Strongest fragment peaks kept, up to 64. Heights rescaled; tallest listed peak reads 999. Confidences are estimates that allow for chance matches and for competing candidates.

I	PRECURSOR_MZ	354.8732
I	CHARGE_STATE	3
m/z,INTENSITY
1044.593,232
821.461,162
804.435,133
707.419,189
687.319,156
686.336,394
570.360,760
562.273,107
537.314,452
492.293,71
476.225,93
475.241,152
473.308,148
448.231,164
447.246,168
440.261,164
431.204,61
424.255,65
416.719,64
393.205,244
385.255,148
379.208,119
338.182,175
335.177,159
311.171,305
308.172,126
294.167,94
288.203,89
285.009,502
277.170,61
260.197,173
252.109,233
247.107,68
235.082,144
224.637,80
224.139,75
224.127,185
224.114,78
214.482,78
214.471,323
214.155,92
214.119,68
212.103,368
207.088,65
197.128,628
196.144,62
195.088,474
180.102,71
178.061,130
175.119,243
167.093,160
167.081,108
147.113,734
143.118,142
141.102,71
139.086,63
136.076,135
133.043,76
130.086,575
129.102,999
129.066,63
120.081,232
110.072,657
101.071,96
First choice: QLNHPNVIK - 99%
Mods: none; Error: -0.4 ppm; Intensity explained: 49%; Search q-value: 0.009; Protein match: Serine/threonine-protein kinase Nek7 (NEK7, Q8TDX7); Measured neutral mass: 1061.598 Da; Order not shown by the fragments: Q1-L2, N6-V7
Annotated peaks: {"129.102": "y1-H2O", "570.360": "y5", "147.113": "y1", "110.072": "immonium H", "130.086": "y1-NH3", "686.336": "b6-H2O", "311.171": "int PNV", "393.205": "b7-H2O²⁺", "707.419": "y6", "338.182": "b3-H2O", "260.197": "y2", "448.231": "int HPNV", "821.461": "y7", "687.319": "b6-NH3", "475.241": "b4-H2O", "473.308": "y4", "804.435": "y7-NH3", "101.071": "a1", "476.225": "b4-NH3", "214.155": "a2", "224.139": "b2-H2O", "424.255": "int PNVI", "277.170": "y5-NH3²⁺"}

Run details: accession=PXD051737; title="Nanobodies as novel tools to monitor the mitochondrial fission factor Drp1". Source species: Homo sapiens. Sample details: strain: U2OS; material: cell lysate pull-down (bound fraction); extract: nanotrap immunoprecipitation. Proteolysis: trypsin. The peptides were measured on Q Exactive HF. The software merged each recognised isotope cluster into one peak at charge 1.